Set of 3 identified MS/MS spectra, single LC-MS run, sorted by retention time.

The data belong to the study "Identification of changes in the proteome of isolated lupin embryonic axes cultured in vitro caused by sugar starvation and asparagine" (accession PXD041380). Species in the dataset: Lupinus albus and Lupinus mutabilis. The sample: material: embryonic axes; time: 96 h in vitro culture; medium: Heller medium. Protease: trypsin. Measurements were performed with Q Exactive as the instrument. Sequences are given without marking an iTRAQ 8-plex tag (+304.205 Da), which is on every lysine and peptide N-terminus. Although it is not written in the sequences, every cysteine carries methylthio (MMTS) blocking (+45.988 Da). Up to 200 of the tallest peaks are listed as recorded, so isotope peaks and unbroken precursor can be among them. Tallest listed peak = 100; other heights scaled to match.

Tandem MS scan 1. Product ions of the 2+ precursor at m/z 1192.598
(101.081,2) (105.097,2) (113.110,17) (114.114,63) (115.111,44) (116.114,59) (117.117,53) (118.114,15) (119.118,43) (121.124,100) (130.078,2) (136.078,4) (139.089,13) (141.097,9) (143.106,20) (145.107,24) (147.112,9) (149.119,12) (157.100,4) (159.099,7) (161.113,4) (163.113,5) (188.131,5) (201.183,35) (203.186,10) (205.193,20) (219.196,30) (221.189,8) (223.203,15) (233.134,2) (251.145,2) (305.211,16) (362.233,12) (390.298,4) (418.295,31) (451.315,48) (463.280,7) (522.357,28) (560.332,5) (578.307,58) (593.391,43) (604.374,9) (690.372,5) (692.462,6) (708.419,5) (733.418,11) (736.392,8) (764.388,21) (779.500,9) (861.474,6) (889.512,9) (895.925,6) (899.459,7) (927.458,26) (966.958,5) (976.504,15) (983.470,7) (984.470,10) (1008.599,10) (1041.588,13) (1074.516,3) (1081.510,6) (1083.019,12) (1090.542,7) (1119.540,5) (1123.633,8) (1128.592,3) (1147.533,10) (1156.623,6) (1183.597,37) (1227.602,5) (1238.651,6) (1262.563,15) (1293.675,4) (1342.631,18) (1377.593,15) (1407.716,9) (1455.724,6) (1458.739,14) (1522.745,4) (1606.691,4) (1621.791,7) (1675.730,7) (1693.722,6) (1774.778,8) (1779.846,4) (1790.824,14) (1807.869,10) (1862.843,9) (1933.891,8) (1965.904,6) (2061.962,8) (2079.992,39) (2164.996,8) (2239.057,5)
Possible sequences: {"LWEQDNHDLGYDAAK picked at isotope +1": "highly likely"}
Peak identities: 113.110 [reporter ion] | 114.114 [reporter ion] | 115.111 [reporter ion] | 116.114 [reporter ion] | 117.117 [reporter ion] | 118.114 [reporter ion] | 119.118 [reporter ion] | 136.078 [Y immonium] | 305.211 [tag ion] | 390.298 [a1] | 418.295 [b1] | 451.315 [y1] | 522.357 [y2] | 593.391 [y3] | 604.374 [b2] | 708.419 [y4] | 733.418 [b3] | 861.474 [b4] | 895.925 [b12^2+] | 966.958 [b14^2+] | 976.504 [b5] | 983.470 [y14^2+] | 1041.588 [y7] | 1090.542 [b6] | 1156.623 [y8] | 1183.597 [precursor-NH3^2+] | 1227.602 [b7] | 1293.675 [y9] | 1342.631 [b8] | 1407.716 [y10] | 1455.724 [b9] | 1522.745 [y11] | 1779.846 [y13] | 1790.824 [b12] | 1965.904 [y14]

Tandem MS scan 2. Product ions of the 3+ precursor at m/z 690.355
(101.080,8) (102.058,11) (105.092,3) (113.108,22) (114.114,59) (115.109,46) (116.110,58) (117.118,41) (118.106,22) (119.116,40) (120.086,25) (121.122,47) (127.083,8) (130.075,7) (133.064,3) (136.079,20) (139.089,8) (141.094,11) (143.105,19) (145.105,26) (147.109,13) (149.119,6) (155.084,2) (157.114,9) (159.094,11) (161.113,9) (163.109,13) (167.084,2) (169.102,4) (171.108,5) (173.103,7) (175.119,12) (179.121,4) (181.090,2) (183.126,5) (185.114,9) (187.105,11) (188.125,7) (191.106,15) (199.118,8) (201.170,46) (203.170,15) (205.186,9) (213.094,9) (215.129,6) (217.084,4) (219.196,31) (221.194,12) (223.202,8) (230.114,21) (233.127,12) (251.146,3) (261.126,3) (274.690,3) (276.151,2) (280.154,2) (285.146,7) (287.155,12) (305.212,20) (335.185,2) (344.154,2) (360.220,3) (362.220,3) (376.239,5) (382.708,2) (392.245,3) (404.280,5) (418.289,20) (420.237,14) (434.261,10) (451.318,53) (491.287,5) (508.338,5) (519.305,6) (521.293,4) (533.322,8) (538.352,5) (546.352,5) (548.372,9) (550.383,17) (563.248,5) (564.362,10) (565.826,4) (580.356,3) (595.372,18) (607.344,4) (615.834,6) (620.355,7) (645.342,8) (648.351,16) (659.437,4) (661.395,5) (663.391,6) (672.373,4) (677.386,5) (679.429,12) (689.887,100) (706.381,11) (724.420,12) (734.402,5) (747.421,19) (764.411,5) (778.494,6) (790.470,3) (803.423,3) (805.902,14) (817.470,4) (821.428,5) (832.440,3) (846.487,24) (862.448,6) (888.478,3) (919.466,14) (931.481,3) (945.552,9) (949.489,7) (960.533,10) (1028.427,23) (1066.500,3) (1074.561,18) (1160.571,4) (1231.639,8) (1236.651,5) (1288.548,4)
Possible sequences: {"DVTGSCDPYVEVK picked at isotope +3": "almost certain"}
Peak identities: 113.108 [reporter ion] | 114.114 [reporter ion] | 115.109 [reporter ion] | 116.110 [reporter ion] | 117.118 [reporter ion] | 118.106 [reporter ion] | 119.116 [reporter ion] | 121.122 [reporter ion] | 305.212 [tag ion] | 392.245 [a1] | 420.237 [b1] | 451.318 [y1] | 519.305 [b2] | 550.383 [y2] | 620.355 [b3] | 677.386 [b4] | 679.429 [y3] | 764.411 [b5] | 778.494 [y4] | 1028.427 [b7] | 1288.548 [b9]

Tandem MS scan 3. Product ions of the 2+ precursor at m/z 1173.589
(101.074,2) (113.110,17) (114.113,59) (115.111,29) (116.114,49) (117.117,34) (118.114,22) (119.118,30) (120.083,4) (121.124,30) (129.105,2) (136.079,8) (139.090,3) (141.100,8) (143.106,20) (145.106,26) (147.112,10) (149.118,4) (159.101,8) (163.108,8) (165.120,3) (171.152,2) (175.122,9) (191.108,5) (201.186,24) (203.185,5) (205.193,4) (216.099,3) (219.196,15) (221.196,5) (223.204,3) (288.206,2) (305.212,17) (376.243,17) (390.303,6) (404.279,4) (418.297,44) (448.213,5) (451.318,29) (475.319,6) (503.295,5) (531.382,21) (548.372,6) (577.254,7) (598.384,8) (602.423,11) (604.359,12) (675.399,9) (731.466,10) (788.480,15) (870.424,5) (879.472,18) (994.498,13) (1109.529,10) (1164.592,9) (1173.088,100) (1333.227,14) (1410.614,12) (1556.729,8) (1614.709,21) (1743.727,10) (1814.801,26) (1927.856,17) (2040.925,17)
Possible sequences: {"LIAEGFGEDDDAAAYSQLR picked at isotope +1": "almost certain"}
Peak identities: 113.110 [reporter ion] | 114.113 [reporter ion] | 115.111 [reporter ion] | 116.114 [reporter ion] | 117.117 [reporter ion] | 118.114 [reporter ion] | 119.118 [reporter ion] | 136.079 [Y immonium] | 175.122 [y1] | 216.099 [internal-SQ] | 288.206 [y2] | 305.212 [tag ion] | 390.303 [a1] | 418.297 [b1] | 503.295 [y4] | 531.382 [b2] | 602.423 [b3] | 731.466 [b4] | 788.480 [b5] | 879.472 [y8] | 994.498 [y9] | 1109.529 [y10] | 1164.592 [precursor-NH3^2+] | 1173.088 [precursor^2+] | 1410.614 [y13] | 1614.709 [y15] | 1743.727 [y16] | 1814.801 [y17] | 1927.856 [y18] | 2040.925 [b17-NH3]